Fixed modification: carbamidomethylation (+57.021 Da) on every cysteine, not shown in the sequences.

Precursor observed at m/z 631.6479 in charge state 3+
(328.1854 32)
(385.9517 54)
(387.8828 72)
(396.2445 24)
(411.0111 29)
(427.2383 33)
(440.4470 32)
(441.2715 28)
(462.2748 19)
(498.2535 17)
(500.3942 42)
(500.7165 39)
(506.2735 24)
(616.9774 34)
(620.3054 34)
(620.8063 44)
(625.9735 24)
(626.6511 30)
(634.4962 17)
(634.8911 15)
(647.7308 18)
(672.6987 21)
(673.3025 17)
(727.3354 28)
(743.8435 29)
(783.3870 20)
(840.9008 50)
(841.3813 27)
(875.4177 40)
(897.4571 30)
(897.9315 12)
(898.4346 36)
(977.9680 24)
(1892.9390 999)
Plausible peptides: {"VLDIVDPTPQTVDALMK and a potassium ion in place of a proton (+37.956 Da), position not fixed by the fragments": "uncertain"}
Observed mass: 1891.922 Da
Labelled peaks:
m/z 328.1854: b3+
m/z 441.2715: b4+
m/z 462.2748: y4+
m/z 625.9735: parent-NH3+++
m/z 783.3870: y14++
m/z 840.9008: y15++
m/z 1892.9390: parent+

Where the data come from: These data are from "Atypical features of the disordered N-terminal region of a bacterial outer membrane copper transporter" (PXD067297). Source species: Caulobacter vibrioides NA1000. Sample conditions: strain: NA1000; medium: PYE. The proteins had been digested by trypsin. These spectra were measured on timsTOF Pro.